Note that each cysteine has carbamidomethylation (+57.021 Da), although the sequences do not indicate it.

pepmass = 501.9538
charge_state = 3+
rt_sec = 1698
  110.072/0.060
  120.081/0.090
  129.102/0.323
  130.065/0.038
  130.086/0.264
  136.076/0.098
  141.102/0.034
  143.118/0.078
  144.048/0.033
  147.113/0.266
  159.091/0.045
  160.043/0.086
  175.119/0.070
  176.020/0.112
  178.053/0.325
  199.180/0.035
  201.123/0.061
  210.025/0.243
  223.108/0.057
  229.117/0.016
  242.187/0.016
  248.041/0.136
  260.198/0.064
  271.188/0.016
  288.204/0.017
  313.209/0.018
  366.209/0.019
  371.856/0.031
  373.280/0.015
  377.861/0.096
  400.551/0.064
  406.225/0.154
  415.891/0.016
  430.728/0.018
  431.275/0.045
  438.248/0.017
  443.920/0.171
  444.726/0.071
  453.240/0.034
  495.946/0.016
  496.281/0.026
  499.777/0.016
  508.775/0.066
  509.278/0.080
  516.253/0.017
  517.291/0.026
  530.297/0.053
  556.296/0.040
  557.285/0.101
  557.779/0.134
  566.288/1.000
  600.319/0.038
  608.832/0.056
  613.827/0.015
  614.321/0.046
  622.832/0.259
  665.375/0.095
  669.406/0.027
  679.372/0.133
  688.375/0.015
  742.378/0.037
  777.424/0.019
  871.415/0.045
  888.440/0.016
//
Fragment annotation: {"b8++": 566.288, "y1-H2O": 129.102, "y1": 147.113, "y1-NH3": 130.086, "b9++": 622.832, "b8-NH3++": 557.779, "b10++": 679.372, "b8-H2O++": 557.285, "immonium Y": 136.076, "y10-H2O++": 665.375, "b7++ M+1": 509.278, "b6++": 444.726, "b7++": 508.775, "y2": 260.198, "internal DI-CO": 201.123, "b9-NH3++": 614.321, "b6-NH3": 871.415, "immonium W": 159.091, "b4-NH3": 556.296, "b5-NH3": 742.378, "precursor-NH3+++": 496.281, "b2": 313.209, "b6": 888.440, "internal DI": 229.117, "y2-H2O": 242.187, "precursor-H2O+++": 495.946, "y3": 373.280, "b9-H2O++": 613.827}
Candidate sequences:
  RRPYWEKDIIK (99%)
Modified residues: none | Formula: C70H110N20O17 | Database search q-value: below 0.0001 | Measured neutral mass: 1502.840 Da

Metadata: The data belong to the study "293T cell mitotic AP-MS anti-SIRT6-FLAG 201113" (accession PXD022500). This sample is of Homo sapiens origin. Sample conditions: strain: HEK293T; material: cells; treatment: paclitaxel (mitotic arrest); time: mitosis; medium: DMEM with 10% fetal bovine serum; extract: anti-FLAG immunoprecipitation, in-gel digest. Protease used: trypsin. Fragmentation: HCD; instrument: Q Exactive HF.